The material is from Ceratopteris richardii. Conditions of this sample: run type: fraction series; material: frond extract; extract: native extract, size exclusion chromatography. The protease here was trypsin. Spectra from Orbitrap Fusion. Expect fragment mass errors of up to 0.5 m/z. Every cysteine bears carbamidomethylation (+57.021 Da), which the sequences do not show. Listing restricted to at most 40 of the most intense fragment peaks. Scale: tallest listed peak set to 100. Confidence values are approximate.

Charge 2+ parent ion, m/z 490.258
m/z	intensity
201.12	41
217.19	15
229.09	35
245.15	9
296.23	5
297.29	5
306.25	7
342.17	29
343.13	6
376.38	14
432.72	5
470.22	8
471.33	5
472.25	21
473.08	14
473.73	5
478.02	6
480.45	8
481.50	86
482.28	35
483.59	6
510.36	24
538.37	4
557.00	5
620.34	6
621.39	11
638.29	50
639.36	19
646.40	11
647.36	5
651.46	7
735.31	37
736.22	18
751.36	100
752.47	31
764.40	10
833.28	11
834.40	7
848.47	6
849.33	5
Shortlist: {"DLLQSFEK": "near certain"}
Chemical formula: C44H70N10O15 | Calculated mass: 978.5022 Da | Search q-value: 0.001 | Species: Ceratopteris richardii | Order taken from the database: S5-E7
Ions assigned: 510.36 -> y(4), 638.29 -> y(5), 751.36 -> y(6), 376.38 -> y(6)^2, 432.72 -> y(7)^2, 229.09 -> b(2), 342.17 -> b(3), 470.22 -> b(4), 833.28 -> b(7), 620.34 -> y(5)-H2O, 201.12 -> a(2), 481.50 -> p-H2O^2, 639.36 -> y(5)+i, 752.47 -> y(6)+i, 834.40 -> b(7)+i